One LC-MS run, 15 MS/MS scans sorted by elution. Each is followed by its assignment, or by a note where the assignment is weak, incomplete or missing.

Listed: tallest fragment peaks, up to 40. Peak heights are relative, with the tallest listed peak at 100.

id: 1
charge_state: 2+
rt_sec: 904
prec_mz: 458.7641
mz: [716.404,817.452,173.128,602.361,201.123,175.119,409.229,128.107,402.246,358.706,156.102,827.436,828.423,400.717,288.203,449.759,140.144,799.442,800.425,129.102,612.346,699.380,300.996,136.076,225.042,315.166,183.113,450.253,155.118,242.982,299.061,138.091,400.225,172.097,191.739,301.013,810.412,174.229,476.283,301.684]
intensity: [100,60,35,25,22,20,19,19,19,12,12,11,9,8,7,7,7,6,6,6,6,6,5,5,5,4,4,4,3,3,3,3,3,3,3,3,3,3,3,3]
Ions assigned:
- 716.40: y5
- 817.45: y6
- 173.13: a2
- 602.36: y4
- 201.12: b2
- 175.12: y1
- 409.23: y6++
- 402.25: y3
- 358.71: y5++
- 400.72: y6-NH3++
- 288.20: y2
- 449.76: prec-H2O++
- 799.44: y6-H2O
- 800.43: y6-NH3
- 699.38: y5-NH3
- 315.17: b3
- 183.11: b2-H2O
- 450.25: prec-NH3++
- 400.23: y6-H2O++
- 301.68: y4++
Proposed sequence: VTNK(+72.02)NIR
Confidence in the match: 90%
Calculated monoisotopic mass: 915.5138 Da

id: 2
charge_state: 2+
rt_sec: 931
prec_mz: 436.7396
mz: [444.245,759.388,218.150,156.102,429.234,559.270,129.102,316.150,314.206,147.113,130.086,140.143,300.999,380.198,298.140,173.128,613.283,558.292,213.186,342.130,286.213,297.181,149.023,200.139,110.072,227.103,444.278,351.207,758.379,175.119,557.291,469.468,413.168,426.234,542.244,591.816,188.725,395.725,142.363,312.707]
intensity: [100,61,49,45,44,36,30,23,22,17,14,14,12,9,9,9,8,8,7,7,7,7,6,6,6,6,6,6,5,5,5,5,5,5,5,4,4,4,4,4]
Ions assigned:
- 444.25: y4
- 759.39: y6
- 218.15: y2
- 429.23: b3
- 559.27: y5
- 129.10: y1-H2O
- 316.15: internal K(+72.02)D
- 314.21: b2
- 147.11: y1
- 130.09: y1-NH3
- 380.20: y6++
- 298.14: internal PEA
- 342.13: internal DPE
- 286.21: a2
- 297.18: b2-NH3
- 200.14: y2-H2O
- 227.10: internal PE
- 413.17: internal DPEA
- 426.23: y4-H2O
- 542.24: y5-NH3
Proposed sequence: IK(+72.02)DPEAK
Confidence in the match: 90%
Calculated monoisotopic mass: 871.4651 Da

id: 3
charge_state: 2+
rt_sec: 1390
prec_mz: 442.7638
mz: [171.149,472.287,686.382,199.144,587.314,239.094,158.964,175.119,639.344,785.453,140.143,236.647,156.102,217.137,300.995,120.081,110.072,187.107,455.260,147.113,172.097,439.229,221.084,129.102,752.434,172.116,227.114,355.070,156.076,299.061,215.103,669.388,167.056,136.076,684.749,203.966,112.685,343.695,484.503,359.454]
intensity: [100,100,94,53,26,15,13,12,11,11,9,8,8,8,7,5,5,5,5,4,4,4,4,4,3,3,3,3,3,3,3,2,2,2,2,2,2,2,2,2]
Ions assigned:
- 171.15: a2
- 472.29: y3
- 686.38: y5
- 199.14: b2
- 587.31: y4
- 175.12: y1
- 785.45: y6
- 187.11: internal VD-CO
- 455.26: y3-NH3
- 215.10: internal VD
- 343.70: y5++
Proposed sequence: VVVDPK(+72.02)R
Confidence in the match: 85%
Calculated monoisotopic mass: 883.5127 Da

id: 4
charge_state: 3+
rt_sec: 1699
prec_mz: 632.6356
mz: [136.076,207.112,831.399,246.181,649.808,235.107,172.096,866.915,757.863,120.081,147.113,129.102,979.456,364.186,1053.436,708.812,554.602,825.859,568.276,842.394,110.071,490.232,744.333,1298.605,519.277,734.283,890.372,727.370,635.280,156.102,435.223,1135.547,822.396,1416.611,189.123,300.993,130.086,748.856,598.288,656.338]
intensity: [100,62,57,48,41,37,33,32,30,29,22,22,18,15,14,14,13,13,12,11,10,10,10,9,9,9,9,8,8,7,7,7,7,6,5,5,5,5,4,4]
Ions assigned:
- 136.08: immonium Y
- 207.11: a2
- 831.40: y14++
- 246.18: y2
- 235.11: b2
- 866.92: y15++
- 757.86: y13++
- 120.08: immonium F
- 147.11: y1
- 129.10: y1-H2O
- 364.19: internal K(+72.02)Y
- 554.60: y14+++
- 825.86: b14++
- 568.28: internal FK(+72.02)YG
- 110.07: immonium H
- 519.28: y5
- 822.40: y14-H2O++
- 130.09: y1-NH3
- 748.86: y13-H2O++
- 656.34: y6
Proposed sequence: YAFK(+72.02)YGVHDSHTGDVK
Confidence in the match: 35%

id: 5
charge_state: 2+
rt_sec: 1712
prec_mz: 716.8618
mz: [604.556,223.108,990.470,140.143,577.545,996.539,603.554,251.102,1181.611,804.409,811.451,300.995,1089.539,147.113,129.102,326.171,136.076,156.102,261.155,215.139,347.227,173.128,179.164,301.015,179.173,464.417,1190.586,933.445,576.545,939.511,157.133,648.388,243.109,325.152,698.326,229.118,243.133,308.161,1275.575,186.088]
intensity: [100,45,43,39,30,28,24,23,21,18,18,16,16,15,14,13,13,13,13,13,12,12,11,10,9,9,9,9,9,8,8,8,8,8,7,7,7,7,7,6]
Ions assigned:
- 990.47: y9
- 804.41: y7
- 1089.54: y10
- 147.11: y1
- 129.10: y1-H2O
- 326.17: b3-H2O
- 215.14: a2
- 1190.59: y11
- 933.45: y8
- 698.33: b7-H2O
- 243.13: b2
Proposed sequence: EITVGESPSEK(+72.02)GK
Confidence in the match: 85%
Calculated monoisotopic mass: 1431.7093 Da

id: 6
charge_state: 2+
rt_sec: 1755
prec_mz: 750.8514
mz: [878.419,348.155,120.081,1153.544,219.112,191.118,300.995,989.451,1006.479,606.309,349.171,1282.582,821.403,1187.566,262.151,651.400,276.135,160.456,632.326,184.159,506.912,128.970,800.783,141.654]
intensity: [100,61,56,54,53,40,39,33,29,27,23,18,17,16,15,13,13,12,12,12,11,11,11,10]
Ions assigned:
- 878.42: y8
- 348.16: b3
- 120.08: immonium F
- 1153.54: y10
- 219.11: b2
- 191.12: a2
- 989.45: y9-NH3
- 1006.48: y9
- 606.31: y5
- 349.17: y3
- 1282.58: y11
- 821.40: y7
- 276.14: internal FQ
Proposed sequence: FAEFQGSQGK(+72.02)DSK
Confidence in the match: 90%
Calculated monoisotopic mass: 1499.6892 Da

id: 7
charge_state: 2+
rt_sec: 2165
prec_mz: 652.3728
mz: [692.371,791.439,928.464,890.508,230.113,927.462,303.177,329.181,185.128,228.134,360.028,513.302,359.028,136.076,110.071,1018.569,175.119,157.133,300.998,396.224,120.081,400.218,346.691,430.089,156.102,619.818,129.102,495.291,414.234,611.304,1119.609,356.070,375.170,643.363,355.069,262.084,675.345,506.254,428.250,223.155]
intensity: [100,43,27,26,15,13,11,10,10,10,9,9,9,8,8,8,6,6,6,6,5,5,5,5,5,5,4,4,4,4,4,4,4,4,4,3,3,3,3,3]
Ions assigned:
- 692.37: y5
- 791.44: y6
- 890.51: y7
- 230.11: internal TQ
- 329.18: internal TQV
- 185.13: b2
- 228.13: internal QV
- 513.30: b5
- 136.08: immonium Y
- 1018.57: y8
- 175.12: y1
- 157.13: a2
- 396.22: y6++
- 400.22: internal ATQV
- 346.69: y5++
- 495.29: b5-H2O
- 414.23: b4
- 1119.61: y9
- 643.36: prec-H2O++
- 675.35: y5-NH3
- 428.25: internal TQVV
Proposed sequence: LATQVVPGYK(+72.02)R
Confidence in the match: 85%
Calculated monoisotopic mass: 1302.7296 Da

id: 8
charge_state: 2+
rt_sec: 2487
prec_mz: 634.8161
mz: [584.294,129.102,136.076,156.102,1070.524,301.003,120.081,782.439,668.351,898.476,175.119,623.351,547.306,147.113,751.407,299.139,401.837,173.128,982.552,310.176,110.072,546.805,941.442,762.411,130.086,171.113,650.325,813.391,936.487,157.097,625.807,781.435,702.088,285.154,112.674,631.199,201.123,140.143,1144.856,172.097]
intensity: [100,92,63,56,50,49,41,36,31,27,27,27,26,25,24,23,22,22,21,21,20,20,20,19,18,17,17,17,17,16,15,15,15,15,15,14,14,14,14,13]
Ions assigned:
- 584.29: y9++
- 1070.52: y8
- 120.08: immonium F
- 898.48: y6
- 175.12: y1
- 623.35: y4
- 751.41: y5
- 171.11: a2
- 625.81: prec-H2O++
Proposed sequence: TPGDFQTK(+72.02)FR
Confidence in the match: 90%
Calculated monoisotopic mass: 1267.6197 Da

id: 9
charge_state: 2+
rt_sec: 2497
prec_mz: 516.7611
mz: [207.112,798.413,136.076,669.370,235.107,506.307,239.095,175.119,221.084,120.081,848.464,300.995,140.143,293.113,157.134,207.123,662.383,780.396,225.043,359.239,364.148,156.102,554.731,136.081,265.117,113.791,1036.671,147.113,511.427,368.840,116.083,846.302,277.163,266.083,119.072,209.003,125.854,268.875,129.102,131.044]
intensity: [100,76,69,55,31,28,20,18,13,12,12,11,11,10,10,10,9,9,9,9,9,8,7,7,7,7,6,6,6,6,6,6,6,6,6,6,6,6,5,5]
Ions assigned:
- 207.11: a2
- 798.41: y6
- 136.08: immonium Y
- 669.37: y5
- 235.11: b2
- 506.31: y4
- 175.12: y1
- 120.08: immonium F
- 293.11: internal YE
- 780.40: y6-H2O
- 359.24: y3
- 364.15: b3
- 265.12: internal YE-CO
Proposed sequence: AYEYFIAR
Confidence in the match: 99%
Calculated monoisotopic mass: 1031.5076 Da

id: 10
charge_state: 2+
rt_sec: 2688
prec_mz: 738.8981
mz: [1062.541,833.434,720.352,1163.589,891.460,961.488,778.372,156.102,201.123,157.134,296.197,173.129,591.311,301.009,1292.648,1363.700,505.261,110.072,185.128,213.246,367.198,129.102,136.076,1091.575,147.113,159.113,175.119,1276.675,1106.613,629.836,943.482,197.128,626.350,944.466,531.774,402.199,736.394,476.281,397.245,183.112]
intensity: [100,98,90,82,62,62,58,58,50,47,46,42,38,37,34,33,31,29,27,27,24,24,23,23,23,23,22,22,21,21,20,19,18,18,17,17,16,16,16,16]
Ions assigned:
- 1062.54: y8
- 833.43: y6
- 720.35: y5
- 1163.59: y9
- 961.49: y7
- 201.12: b2
- 296.20: b3-H2O
- 173.13: a2
- 591.31: y4
- 1363.70: y11
- 175.12: y1
- 1276.68: y10
- 629.84: y10-H2O++
- 943.48: y7-H2O
- 626.35: b6-H2O
- 944.47: y7-NH3
- 531.77: y8++
- 476.28: y3
- 397.25: b4-H2O
- 183.11: b2-H2O
Proposed sequence: ISLTTQLEDTK(+72.02)R
Confidence in the match: 75%

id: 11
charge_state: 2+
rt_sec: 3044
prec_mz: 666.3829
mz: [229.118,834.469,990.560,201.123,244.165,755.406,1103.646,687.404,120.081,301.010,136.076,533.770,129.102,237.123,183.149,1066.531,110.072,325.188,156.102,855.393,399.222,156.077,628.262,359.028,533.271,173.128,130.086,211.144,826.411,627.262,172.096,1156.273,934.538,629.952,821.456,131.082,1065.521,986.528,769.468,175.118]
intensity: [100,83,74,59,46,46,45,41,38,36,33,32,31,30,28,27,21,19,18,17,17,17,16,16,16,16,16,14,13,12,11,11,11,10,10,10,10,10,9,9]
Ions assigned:
- 229.12: b2
- 834.47: y7
- 990.56: y9
- 201.12: a2
- 244.17: y2
- 1103.65: y10
- 687.40: y6
- 120.08: immonium F
- 129.10: y1-H2O
- 399.22: b4
- 130.09: y1-NH3
Proposed sequence: VEIGVFGK(+58.01)TVPK
Confidence in the match: 70%

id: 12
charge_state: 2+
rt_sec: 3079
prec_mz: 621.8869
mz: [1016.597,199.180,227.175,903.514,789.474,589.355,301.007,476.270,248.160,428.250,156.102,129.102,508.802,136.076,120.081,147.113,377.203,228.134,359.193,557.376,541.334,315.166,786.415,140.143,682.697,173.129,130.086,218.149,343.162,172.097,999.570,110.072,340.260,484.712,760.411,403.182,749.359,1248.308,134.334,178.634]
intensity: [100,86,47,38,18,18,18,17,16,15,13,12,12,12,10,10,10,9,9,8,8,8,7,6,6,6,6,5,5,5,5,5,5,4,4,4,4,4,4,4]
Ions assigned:
- 1016.60: y8
- 199.18: a2
- 227.18: b2
- 903.51: y7
- 789.47: y6
- 589.36: y5
- 476.27: y4
- 248.16: y2
- 428.25: internal LNK(+72.02)
- 129.10: y1-H2O
- 508.80: y8++
- 147.11: y1
- 377.20: y3
- 228.13: internal LN
- 359.19: y3-H2O
- 541.33: internal ILNK(+72.02)
- 315.17: internal NK(+72.02)
- 130.09: y1-NH3
- 999.57: y8-NH3
- 340.26: b3
Proposed sequence: LILNK(+72.02)IVETK
Confidence in the match: 90%
Calculated monoisotopic mass: 1241.7595 Da

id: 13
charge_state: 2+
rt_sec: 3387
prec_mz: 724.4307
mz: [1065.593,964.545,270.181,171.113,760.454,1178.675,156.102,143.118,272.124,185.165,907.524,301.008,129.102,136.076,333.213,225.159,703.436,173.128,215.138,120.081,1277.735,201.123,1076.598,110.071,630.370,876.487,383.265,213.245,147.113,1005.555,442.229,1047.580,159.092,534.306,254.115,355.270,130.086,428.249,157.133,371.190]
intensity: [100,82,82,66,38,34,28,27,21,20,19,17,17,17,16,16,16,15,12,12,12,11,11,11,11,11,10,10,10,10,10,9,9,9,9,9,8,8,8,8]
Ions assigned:
- 1065.59: y10
- 964.55: y9
- 270.18: b3
- 171.11: b2
- 760.45: y7
- 1178.68: y11
- 143.12: a2
- 907.52: y8
- 129.10: y1-H2O
- 333.21: y3
- 703.44: y6
- 215.14: internal LT
- 120.08: immonium F
- 1277.74: y12
- 630.37: y12-H2O++
- 383.27: b4
- 147.11: y1
- 1047.58: y10-H2O
- 355.27: a4
- 130.09: y1-NH3
- 428.25: internal GGLK(+72.02)
Proposed sequence: AVVLTGFGGLK(+72.02)SVK
Confidence in the match: 90%
Calculated monoisotopic mass: 1446.8446 Da

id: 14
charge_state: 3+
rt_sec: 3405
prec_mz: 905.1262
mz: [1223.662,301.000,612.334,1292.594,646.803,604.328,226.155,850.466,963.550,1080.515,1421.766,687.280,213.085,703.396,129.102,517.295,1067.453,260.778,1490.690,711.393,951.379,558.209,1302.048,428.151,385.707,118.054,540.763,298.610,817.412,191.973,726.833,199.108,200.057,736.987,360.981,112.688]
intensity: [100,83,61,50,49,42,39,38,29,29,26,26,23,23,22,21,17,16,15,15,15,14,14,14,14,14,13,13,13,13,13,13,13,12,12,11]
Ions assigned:
- 1223.66: y10
- 612.33: y10++
- 604.33: y5
- 226.16: b2
- 850.47: y7
- 963.55: y8
- 1421.77: y12
- 213.09: internal DP
- 703.40: y6
- 129.10: y1-H2O
- 517.30: y4
- 711.39: y12++
- 199.11: internal PT
Proposed sequence: PKPAPK(+86.04)EEDPDPTPYLFVSLEQK isolated at M+2
Confidence in the match: 40%

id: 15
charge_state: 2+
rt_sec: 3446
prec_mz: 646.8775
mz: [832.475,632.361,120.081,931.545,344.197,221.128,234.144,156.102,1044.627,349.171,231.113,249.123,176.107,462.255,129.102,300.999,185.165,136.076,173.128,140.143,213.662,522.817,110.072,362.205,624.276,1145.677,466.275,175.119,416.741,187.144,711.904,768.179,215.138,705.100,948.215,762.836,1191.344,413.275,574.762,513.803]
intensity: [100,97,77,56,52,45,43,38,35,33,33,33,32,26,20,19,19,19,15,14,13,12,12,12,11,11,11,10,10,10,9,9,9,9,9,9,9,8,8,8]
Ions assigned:
- 832.48: y7
- 632.36: y6
- 120.08: immonium F
- 931.55: y8
- 344.20: b3-H2O
- 221.13: a2
- 234.14: y2
- 1044.63: y9
- 349.17: y3
- 231.11: b2-H2O
- 249.12: b2
- 462.26: y4
- 129.10: y1-H2O
- 522.82: y9++
- 362.21: b3
- 1145.68: y10
- 466.28: y8++
- 416.74: y7++
- 187.14: internal TL-CO
- 215.14: internal TL
- 413.28: internal LVK(+72.02)
Proposed sequence: FTLVK(+72.02)GIIDSK
Confidence in the match: 90%
Calculated monoisotopic mass: 1291.7388 Da

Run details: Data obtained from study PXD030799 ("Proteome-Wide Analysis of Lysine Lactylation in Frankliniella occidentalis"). Sample: Frankliniella sp. BIOUG14947-G11. Protease: trypsin. Data were collected with HCD fragmentation on Q Exactive HF.